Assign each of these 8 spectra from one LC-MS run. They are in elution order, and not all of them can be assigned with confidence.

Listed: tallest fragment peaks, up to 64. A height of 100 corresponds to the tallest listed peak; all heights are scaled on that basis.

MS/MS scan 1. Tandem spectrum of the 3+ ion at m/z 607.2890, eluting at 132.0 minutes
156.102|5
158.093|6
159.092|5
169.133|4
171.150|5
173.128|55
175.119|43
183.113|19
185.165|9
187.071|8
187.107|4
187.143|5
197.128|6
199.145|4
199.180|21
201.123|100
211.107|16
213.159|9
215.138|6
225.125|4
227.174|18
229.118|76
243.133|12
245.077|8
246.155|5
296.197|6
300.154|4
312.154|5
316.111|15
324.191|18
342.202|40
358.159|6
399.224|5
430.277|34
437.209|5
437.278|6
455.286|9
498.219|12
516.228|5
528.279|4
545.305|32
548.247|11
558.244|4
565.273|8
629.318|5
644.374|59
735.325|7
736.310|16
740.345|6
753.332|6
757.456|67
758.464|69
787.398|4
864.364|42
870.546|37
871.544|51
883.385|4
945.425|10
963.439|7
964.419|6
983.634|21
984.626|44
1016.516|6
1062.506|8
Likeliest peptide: SLADELEVVE(-18.01)GMQFDR
ID confidence: 0.90
Ion assignments:
156.102|5 ?
158.093|6 y1-NH3
159.092|5 ?
169.133|4 ?
171.150|5 ?
173.128|55 a2
175.119|43 y1
183.113|19 b2-H2O
185.165|9 ?
187.071|8 ?
187.107|4 ?
187.143|5 ?
197.128|6 ?
199.145|4 ?
199.180|21 ?
201.123|100 b2
211.107|16 ?
213.159|9 ?
215.138|6 ?
225.125|4 ?
227.174|18 ?
229.118|76 ?
243.133|12 ?
245.077|8 ?
246.155|5 ?
296.197|6 ?
300.154|4 int LAD
312.154|5 ?
316.111|15 int ADE
324.191|18 int LEV-H2O
342.202|40 int LEV
358.159|6 int DEL
399.224|5 ?
430.277|34 ?
437.209|5 y3
437.278|6 ?
455.286|9 ?
498.219|12 b5-H2O
516.228|5 b5
528.279|4 ?
545.305|32 ?
548.247|11 y4-NH3
558.244|4 ?
565.273|8 y4
629.318|5 b6
644.374|59 ?
735.325|7 y6-H2O
736.310|16 y6-NH3
740.345|6 b7-H2O
753.332|6 y6
757.456|67 ?
758.464|69 ?
787.398|4 ?
864.364|42 y7
870.546|37 ?
871.544|51 ?
883.385|4 ?
945.425|10 y8-H2O
963.439|7 y8
964.419|6 ?
983.634|21 ?
984.626|44 ?
1016.516|6 ?
1062.506|8 y9

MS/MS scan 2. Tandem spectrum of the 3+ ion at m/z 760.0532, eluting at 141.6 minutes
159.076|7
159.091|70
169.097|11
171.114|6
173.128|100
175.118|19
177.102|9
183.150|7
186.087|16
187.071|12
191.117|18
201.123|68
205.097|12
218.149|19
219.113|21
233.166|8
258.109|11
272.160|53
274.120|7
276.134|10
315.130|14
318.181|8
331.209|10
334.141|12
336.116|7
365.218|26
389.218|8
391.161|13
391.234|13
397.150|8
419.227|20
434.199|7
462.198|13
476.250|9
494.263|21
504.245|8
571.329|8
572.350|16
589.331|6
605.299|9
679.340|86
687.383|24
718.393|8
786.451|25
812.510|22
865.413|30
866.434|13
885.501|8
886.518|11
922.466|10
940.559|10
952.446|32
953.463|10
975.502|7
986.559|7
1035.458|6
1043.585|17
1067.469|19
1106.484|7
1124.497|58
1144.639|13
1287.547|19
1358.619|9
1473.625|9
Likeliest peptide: LNQW(+31.99)QFADVTGSLVDQLGVR
ID confidence: 0.35
Ion assignments:
159.076|7 ?
159.091|70 imm. W
169.097|11 ?
171.114|6 ?
173.128|100 ?
175.118|19 y1
177.102|9 ?
183.150|7 ?
186.087|16 ?
187.071|12 ?
191.117|18 ?
201.123|68 ?
205.097|12 ?
218.149|19 ?
219.113|21 ?
233.166|8 ?
258.109|11 ?
272.160|53 ?
274.120|7 ?
276.134|10 ?
315.130|14 ?
318.181|8 ?
331.209|10 y3
334.141|12 ?
336.116|7 ?
365.218|26 ?
389.218|8 ?
391.161|13 ?
391.234|13 ?
397.150|8 ?
419.227|20 ?
434.199|7 ?
462.198|13 ?
476.250|9 ?
494.263|21 ?
504.245|8 ?
571.329|8 ?
572.350|16 y5
589.331|6 ?
605.299|9 ?
679.340|86 ?
687.383|24 y6
718.393|8 ?
786.451|25 y7
812.510|22 ?
865.413|30 ?
866.434|13 ?
885.501|8 ?
886.518|11 ?
922.466|10 ?
940.559|10 ?
952.446|32 ?
953.463|10 y17-NH3 2+
975.502|7 ?
986.559|7 y9
1035.458|6 b8
1043.585|17 y10
1067.469|19 ?
1106.484|7 ?
1124.497|58 ?
1144.639|13 y11
1287.547|19 ?
1358.619|9 ?
1473.625|9 ?

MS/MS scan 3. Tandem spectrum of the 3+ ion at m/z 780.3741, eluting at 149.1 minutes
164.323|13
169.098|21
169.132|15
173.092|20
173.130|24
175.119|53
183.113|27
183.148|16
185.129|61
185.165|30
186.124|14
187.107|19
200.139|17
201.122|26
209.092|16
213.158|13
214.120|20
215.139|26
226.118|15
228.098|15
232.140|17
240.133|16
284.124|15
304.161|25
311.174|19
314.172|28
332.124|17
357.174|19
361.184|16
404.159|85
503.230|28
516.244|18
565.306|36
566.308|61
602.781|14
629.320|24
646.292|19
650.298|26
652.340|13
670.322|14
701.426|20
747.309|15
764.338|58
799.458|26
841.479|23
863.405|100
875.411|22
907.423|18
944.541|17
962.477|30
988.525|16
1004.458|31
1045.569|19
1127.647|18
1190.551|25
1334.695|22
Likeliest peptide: LAEMEAYVLENNVVNFVC(+57.02)D(-18.01)K
ID confidence: 0.90
Ion assignments:
164.323|13 ?
169.098|21 ?
169.132|15 ?
173.092|20 ?
173.130|24 ?
175.119|53 ?
183.113|27 ?
183.148|16 ?
185.129|61 b2
185.165|30 ?
186.124|14 ?
187.107|19 ?
200.139|17 ?
201.122|26 ?
209.092|16 ?
213.158|13 ?
214.120|20 ?
215.139|26 ?
226.118|15 y2-H2O
228.098|15 ?
232.140|17 ?
240.133|16 ?
284.124|15 ?
304.161|25 ?
311.174|19 ?
314.172|28 b3
332.124|17 ?
357.174|19 ?
361.184|16 ?
404.159|85 y3
503.230|28 y4
516.244|18 ?
565.306|36 ?
566.308|61 ?
602.781|14 ?
629.320|24 ?
646.292|19 ?
650.298|26 y5
652.340|13 ?
670.322|14 ?
701.426|20 ?
747.309|15 y6-NH3
764.338|58 y6
799.458|26 ?
841.479|23 ?
863.405|100 y7
875.411|22 ?
907.423|18 b8
944.541|17 ?
962.477|30 y8
988.525|16 ?
1004.458|31 y17-H2O 2+
1045.569|19 ?
1127.647|18 ?
1190.551|25 y10
1334.695|22 ?

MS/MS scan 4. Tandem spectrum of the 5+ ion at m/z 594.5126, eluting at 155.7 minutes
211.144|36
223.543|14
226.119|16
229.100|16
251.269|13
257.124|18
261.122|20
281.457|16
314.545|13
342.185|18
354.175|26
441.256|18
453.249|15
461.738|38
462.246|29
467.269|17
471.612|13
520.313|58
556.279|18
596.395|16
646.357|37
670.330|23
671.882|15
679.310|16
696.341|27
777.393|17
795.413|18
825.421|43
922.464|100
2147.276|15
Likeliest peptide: GAGPALNDVLAGQVPIMVDNLPSSMPYIK at M+1
ID confidence: 0.90
Ion assignments:
211.144|36 int PI
223.543|14 ?
226.119|16 int AGP
229.100|16 int MP
251.269|13 ?
257.124|18 int AGQ
261.122|20 int PY
281.457|16 ?
314.545|13 ?
342.185|18 int PIM
354.175|26 b5
441.256|18 int VPIM
453.249|15 ?
461.738|38 y8 2+
462.246|29 ?
467.269|17 b6
471.612|13 ?
520.313|58 y4
556.279|18 int PIMVD
596.395|16 ?
646.357|37 ?
670.330|23 ?
671.882|15 ?
679.310|16 b8-NH3
696.341|27 b8
777.393|17 b9-H2O
795.413|18 b9
825.421|43 y7
922.464|100 y8
2147.276|15 ?

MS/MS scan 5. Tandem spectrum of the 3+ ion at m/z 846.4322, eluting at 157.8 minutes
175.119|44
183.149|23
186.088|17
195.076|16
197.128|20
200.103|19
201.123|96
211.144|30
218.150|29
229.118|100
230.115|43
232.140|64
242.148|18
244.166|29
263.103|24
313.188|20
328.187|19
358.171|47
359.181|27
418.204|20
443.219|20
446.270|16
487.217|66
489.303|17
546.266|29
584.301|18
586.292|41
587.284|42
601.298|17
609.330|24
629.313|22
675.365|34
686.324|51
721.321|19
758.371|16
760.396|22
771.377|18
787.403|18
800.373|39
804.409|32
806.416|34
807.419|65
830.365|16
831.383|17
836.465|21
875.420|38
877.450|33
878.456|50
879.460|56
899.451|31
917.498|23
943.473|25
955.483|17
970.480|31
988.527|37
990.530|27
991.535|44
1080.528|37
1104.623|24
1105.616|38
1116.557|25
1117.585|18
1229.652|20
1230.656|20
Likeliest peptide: DLVDFMVSGPVM(+15.99)IQALEGESAIAK at M+1
ID confidence: 0.80
Runners-up: DLVDFM(+15.99)VSGPVMIQALEGESAIAK at M+1 (prob. 0.10)
Ion assignments for the leading candidate:
175.119|44 ?
183.149|23 ?
186.088|17 ?
195.076|16 ?
197.128|20 ?
200.103|19 ?
201.123|96 a2
211.144|30 ?
218.150|29 y2
229.118|100 b2
230.115|43 ?
232.140|64 ?
242.148|18 ?
244.166|29 ?
263.103|24 ?
313.188|20 int IQA
328.187|19 b3
358.171|47 ?
359.181|27 ?
418.204|20 ?
443.219|20 ?
446.270|16 ?
487.217|66 ?
489.303|17 y5
546.266|29 ?
584.301|18 ?
586.292|41 ?
587.284|42 ?
601.298|17 ?
609.330|24 ?
629.313|22 ?
675.365|34 y7
686.324|51 ?
721.321|19 b6
758.371|16 ?
760.396|22 ?
771.377|18 ?
787.403|18 ?
800.373|39 ?
804.409|32 y8
806.416|34 y16-H2O 2+
807.419|65 ?
830.365|16 ?
831.383|17 ?
836.465|21 ?
875.420|38 ?
877.450|33 ?
878.456|50 ?
879.460|56 ?
899.451|31 ?
917.498|23 y9
943.473|25 ?
955.483|17 ?
970.480|31 ?
988.527|37 y10
990.530|27 ?
991.535|44 ?
1080.528|37 ?
1104.623|24 ?
1105.616|38 ?
1116.557|25 ?
1117.585|18 ?
1229.652|20 ?
1230.656|20 ?

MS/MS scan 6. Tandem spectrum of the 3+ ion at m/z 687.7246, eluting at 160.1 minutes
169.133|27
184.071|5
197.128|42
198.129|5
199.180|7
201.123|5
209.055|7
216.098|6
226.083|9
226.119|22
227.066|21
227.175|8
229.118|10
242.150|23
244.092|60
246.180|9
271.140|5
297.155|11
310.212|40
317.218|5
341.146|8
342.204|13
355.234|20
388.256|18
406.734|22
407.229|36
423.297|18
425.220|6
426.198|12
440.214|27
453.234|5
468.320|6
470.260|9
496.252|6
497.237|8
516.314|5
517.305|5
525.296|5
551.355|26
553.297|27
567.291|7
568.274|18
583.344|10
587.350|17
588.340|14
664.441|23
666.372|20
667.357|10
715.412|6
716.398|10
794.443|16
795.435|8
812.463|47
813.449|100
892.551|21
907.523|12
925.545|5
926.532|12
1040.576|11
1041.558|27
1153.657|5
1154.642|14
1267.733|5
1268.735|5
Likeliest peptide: DQPVILQLLDLPQ(+0.98)AQAAVK
ID confidence: 0.80
Runners-up: DQPVILQLLDLPQAQ(+0.98)AAVK (prob. 0.10)
Ion assignments for the leading candidate:
169.133|27 int PV-CO
184.071|5 ?
197.128|42 int PV
198.129|5 ?
199.180|7 int IL-CO
201.123|5 int LD-CO
209.055|7 ?
216.098|6 a2
226.083|9 b2-H2O
226.119|22 int QP
227.066|21 b2-NH3
227.175|8 int IL
229.118|10 int LD
242.150|23 int LQ
244.092|60 b2
246.180|9 y2
271.140|5 int AQA
297.155|11 ?
310.212|40 int PVI
317.218|5 y3
341.146|8 b3
342.204|13 int LLD
355.234|20 int ILQ
388.256|18 y4
406.734|22 ?
407.229|36 y8 2+
423.297|18 int PVIL
425.220|6 ?
426.198|12 int PQ(+0.98)AQ
440.214|27 b4
453.234|5 ?
468.320|6 int ILQL
470.260|9 int QLLD
496.252|6 ?
497.237|8 int PQ(+0.98)AQA
516.314|5 y5
517.305|5 ?
525.296|5 ?
551.355|26 int PVILQ
553.297|27 b5
567.291|7 ?
568.274|18 int PQ(+0.98)AQAA
583.344|10 ?
587.350|17 y6
588.340|14 ?
664.441|23 int PVILQL
666.372|20 ?
667.357|10 ?
715.412|6 ?
716.398|10 y7
794.443|16 b7
795.435|8 ?
812.463|47 ?
813.449|100 y8
892.551|21 ?
907.523|12 b8
925.545|5 ?
926.532|12 y9
1040.576|11 ?
1041.558|27 y10
1153.657|5 ?
1154.642|14 y11
1267.733|5 y12
1268.735|5 y12 iso1

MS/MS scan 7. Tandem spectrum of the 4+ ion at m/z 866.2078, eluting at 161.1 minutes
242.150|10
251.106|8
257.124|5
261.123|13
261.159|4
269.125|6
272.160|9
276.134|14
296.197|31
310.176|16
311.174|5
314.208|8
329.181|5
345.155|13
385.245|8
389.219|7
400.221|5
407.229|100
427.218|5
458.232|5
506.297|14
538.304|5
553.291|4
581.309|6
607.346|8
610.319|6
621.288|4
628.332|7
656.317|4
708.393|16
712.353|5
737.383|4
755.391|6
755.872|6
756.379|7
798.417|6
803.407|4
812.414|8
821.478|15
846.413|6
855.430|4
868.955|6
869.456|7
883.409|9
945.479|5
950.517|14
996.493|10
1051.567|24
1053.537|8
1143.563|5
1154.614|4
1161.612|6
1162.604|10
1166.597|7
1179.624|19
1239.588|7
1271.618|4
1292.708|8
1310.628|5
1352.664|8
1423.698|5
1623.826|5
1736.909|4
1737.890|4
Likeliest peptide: LSLAN(+0.98)AGIGSASHLC(+57.02)GLLFQSAIQTELTTVPYK
ID confidence: 0.90
Ion assignments:
242.150|10 int IQ
251.106|8 ?
257.124|5 ?
261.123|13 int PY
261.159|4 int LF
269.125|6 ?
272.160|9 int SLA
276.134|14 int FQ
296.197|31 b3-H2O
310.176|16 y2
311.174|5 ?
314.208|8 b3
329.181|5 int IGSA
345.155|13 ?
385.245|8 b4
389.219|7 y3-H2O
400.221|5 int QSAI
407.229|100 y3
427.218|5 ?
458.232|5 ?
506.297|14 y4
538.304|5 ?
553.291|4 ?
581.309|6 y10-H2O 2+
607.346|8 y5
610.319|6 b7-H2O
621.288|4 ?
628.332|7 b7
656.317|4 ?
708.393|16 y6
712.353|5 ?
737.383|4 ?
755.391|6 ?
755.872|6 b16 2+
756.379|7 b16 2+ iso1
798.417|6 ?
803.407|4 b17-H2O 2+
812.414|8 b17 2+
821.478|15 y7
846.413|6 ?
855.430|4 ?
868.955|6 b18 2+
869.456|7 b18 2+ iso1
883.409|9 ?
945.479|5 ?
950.517|14 y8
996.493|10 ?
1051.567|24 y9
1053.537|8 ?
1143.563|5 ?
1154.614|4 ?
1161.612|6 y10-H2O
1162.604|10 ?
1166.597|7 ?
1179.624|19 y10
1239.588|7 ?
1271.618|4 ?
1292.708|8 y11
1310.628|5 ?
1352.664|8 ?
1423.698|5 ?
1623.826|5 b17
1736.909|4 b18
1737.890|4 ?

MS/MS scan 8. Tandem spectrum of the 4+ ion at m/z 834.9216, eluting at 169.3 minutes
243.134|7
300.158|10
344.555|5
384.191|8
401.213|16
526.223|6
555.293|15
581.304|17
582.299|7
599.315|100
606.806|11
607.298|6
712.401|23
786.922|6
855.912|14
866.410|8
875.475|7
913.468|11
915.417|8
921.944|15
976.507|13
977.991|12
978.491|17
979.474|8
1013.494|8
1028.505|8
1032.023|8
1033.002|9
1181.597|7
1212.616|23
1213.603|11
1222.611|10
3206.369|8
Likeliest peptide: LALEGDKGELGEVAIMNLADALDTYIPTPER and a sodium ion in place of a proton (+21.982 Da), position not fixed by the fragments
ID confidence: 0.40
Ion assignments:
243.134|7 int LE
300.158|10 y5 2+
344.555|5 ?
384.191|8 y3-NH3
401.213|16 y3
526.223|6 ?
555.293|15 ?
581.304|17 b6-H2O
582.299|7 y5-NH3
599.315|100 b6
606.806|11 b12 2+
607.298|6 ?
712.401|23 y6
786.922|6 ?
855.912|14 y15 2+
866.410|8 ?
875.475|7 y7
913.468|11 b9
915.417|8 ?
921.944|15 ?
976.507|13 y8
977.991|12 y17 2+
978.491|17 y17 2+ iso1
979.474|8 ?
1013.494|8 y18 2+
1028.505|8 ?
1032.023|8 ?
1033.002|9 ?
1181.597|7 ?
1212.616|23 b12
1213.603|11 ?
1222.611|10 b24-H2O 2+
3206.369|8 ?

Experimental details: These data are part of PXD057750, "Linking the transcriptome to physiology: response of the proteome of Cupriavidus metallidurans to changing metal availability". In terms of species, the sample is from Cupriavidus metallidurans CH34. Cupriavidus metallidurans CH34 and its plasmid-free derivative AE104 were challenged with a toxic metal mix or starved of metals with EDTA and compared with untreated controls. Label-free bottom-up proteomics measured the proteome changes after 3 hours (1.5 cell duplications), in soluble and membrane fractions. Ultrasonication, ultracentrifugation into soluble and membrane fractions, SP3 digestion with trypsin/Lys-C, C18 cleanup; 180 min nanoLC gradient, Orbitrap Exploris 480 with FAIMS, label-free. Conditions of this sample: medium: Tris-buffered mineral salt medium with sodium gluconate. The peptides come from proteins digested with trypsin. The measurements used Orbitrap Exploris 480 as the mass spectrometer and HCD for fragmentation.